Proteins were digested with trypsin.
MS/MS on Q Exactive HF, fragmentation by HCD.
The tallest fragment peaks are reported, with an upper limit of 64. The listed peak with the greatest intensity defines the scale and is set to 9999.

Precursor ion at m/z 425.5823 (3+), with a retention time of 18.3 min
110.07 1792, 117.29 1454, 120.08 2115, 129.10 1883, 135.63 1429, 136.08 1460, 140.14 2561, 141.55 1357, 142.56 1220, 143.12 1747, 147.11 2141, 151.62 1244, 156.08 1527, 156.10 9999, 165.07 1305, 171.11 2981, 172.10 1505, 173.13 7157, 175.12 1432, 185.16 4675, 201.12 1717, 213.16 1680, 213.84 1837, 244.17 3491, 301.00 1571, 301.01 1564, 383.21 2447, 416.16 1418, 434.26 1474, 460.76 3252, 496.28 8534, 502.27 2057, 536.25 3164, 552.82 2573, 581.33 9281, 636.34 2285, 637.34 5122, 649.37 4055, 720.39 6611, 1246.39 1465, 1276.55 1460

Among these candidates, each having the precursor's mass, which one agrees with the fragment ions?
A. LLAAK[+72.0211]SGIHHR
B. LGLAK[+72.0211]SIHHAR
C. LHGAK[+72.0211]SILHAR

B - LGLAK[+72.0211]SIHHAR. Matched b and y ions by option: 2 for A, 8 for B and 3 for C.

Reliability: fairly confident
Fragment annotation: 110.07 is immonium H | 143.12 is a(2) | 171.11 is b(2) | 175.12 is y(1) | 383.21 is y(3) | 460.76 is y(7)^2 | 496.28 is y(8)^2 | 552.82 is y(9)^2 | 581.33 is y(10)^2 | 720.39 is y(6)